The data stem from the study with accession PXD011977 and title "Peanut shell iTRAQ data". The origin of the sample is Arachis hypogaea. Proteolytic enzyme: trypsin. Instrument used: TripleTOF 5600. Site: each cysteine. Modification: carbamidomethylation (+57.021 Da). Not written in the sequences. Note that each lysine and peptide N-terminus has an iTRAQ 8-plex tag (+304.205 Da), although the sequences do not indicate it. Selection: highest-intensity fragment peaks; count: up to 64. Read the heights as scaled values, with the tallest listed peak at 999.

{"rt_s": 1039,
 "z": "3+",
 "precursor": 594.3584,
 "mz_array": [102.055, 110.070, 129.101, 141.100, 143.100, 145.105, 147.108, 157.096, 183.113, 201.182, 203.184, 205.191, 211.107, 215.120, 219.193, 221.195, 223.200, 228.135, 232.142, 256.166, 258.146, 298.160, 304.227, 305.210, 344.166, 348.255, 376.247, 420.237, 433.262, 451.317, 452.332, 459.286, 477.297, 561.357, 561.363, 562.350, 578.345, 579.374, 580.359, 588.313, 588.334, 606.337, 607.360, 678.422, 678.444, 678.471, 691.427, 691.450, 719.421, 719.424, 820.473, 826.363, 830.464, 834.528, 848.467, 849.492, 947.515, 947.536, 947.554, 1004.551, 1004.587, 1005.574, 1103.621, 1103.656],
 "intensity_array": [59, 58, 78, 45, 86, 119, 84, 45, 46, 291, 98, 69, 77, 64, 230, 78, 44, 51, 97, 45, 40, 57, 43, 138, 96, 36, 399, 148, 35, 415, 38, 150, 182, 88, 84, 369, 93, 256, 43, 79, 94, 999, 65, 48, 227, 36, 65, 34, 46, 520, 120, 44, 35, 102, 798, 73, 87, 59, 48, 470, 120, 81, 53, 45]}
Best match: ATEIEVGVVQK 99%
Elemental formula: C65[13C]14H137N19[15N]2O24; Precursor mass error: -1.2 ppm; Matched intensity: 67%; Bonds covered: 10 of 10; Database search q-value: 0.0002; Protein: Proteasome subunit alpha type (Ahy_A01g004655, A0A445ANY1); Protein's organism: Arachis hypogaea; Observed mass: 1780.053 Da; Residues whose order the peaks leave open: none
Fragment annotation: 606.337: b3 | 848.467: b5 | 719.424: b4 | 1004.551: b7 | 451.317: y1 | 376.247: b1 | 562.350: y2-NH3 | 579.374: y2 | 678.444: y3 | 477.297: b2 | 459.286: b2-H2O | 305.210: intact tag | 820.473: a5 | 834.528: y5 | 588.334: b3-H2O | 578.345: a3 | 561.363: y2-H2O | 129.101: int VG-CO | 691.427: a4 | 102.055: imm. E | 947.536: b6 | 1103.621: b8 | 228.135: int VQ | 256.166: int VGV | 157.096: int VG | 348.255: a1 | 830.464: b5-H2O